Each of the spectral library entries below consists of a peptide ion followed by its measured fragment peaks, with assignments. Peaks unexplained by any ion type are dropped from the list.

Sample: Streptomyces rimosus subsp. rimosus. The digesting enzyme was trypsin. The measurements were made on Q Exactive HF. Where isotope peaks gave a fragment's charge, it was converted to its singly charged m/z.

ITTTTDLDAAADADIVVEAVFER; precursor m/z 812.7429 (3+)
175.1196 (int. 66.8) = y1
187.1442 (int. 13.2) = a2
197.1286 (int. 14.3) = b2-H2O
215.1392 (int. 10.6) = b2
226.1175 (int. 10.1) = y3++
258.1090 (int. 25.1) = internal-DAA
298.1765 (int. 10.6) = b3-H2O
300.1555 (int. 13.7) = internal-LDA
451.2326 (int. 19.0) = y3
550.3043 (int. 15.2) = y4
621.3390 (int. 48.4) = y5
750.3801 (int. 85.7) = y6
849.4478 (int. 100.0) = y7
861.4233 (int. 22.7) = b8
948.5195 (int. 86.1) = y8
1061.5940 (int. 13.1) = y9
1074.5283 (int. 9.2) = b11
1176.6270 (int. 12.4) = y10
1375.6285 (int. 22.2) = b14
Est. probability: 99%

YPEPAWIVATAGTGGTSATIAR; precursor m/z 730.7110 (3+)
159.0914 (int. 29.2) = imm W
175.1198 (int. 68.9) = y1
230.1137 (int. 21.2) = internal-TAG
233.1302 (int. 30.0) = a2
261.1241 (int. 33.8) = b2
298.1403 (int. 66.9) = internal-EPA
362.1725 (int. 26.0) = a3
390.1641 (int. 34.7) = b3
618.3638 (int. 35.6) = y6
719.4080 (int. 22.9) = y7
744.3336 (int. 36.1) = b6
776.4282 (int. 52.4) = y8
829.4297 (int. 45.0) = a7
833.4536 (int. 100.0) = y9
857.4218 (int. 87.3) = b7
928.4941 (int. 30.8) = a8
956.4908 (int. 48.8) = b8
973.5134 (int. 56.6) = y11-H2O
991.5211 (int. 74.3) = y11
Est. probability: 99%

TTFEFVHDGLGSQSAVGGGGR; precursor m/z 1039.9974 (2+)
175.1199 (int. 4.0) = y1
185.0927 (int. 2.3) = b2-H2O
203.1032 (int. 2.6) = b2
232.1415 (int. 2.8) = y2
249.1240 (int. 2.4) = internal-TF
253.0943 (int. 2.8) = internal-HD
277.1196 (int. 8.3) = internal-FE
332.1619 (int. 8.2) = b3-H2O
346.1845 (int. 2.1) = y4
350.1717 (int. 2.5) = b3
378.1674 (int. 2.2) = internal-TFE
403.2058 (int. 13.6) = y5
424.1877 (int. 6.9) = internal-FEF
461.2047 (int. 3.8) = b4-H2O
479.2155 (int. 15.3) = b4
502.2745 (int. 3.9) = y6
573.3145 (int. 3.4) = y7
598.2900 (int. 4.4) = a5
608.2740 (int. 6.4) = b5-H2O
626.2797 (int. 6.0) = b5
660.3428 (int. 7.1) = y8
697.3560 (int. 2.2) = a6
707.3405 (int. 5.1) = b6-H2O
725.3561 (int. 3.8) = b6
788.4042 (int. 2.7) = y9
834.4150 (int. 3.5) = a7
862.4113 (int. 6.5) = b7
875.4373 (int. 5.1) = y10
932.4569 (int. 27.6) = y11
977.4400 (int. 11.2) = b8
1034.4561 (int. 5.2) = b9
1045.5424 (int. 5.9) = y12
1102.5634 (int. 49.8) = y13
1147.5487 (int. 6.3) = b10
1204.5675 (int. 2.1) = b11
1217.5909 (int. 44.5) = y14
1336.6316 (int. 4.4) = y15-H2O
1354.6505 (int. 97.7) = y15
1453.7183 (int. 26.0) = y16
1600.7871 (int. 17.9) = y17
1676.7889 (int. 4.4) = b16
1729.8304 (int. 4.2) = y18
1876.8990 (int. 9.1) = y19
2078.9949 (int. 100.0) = parent
Est. probability: 99%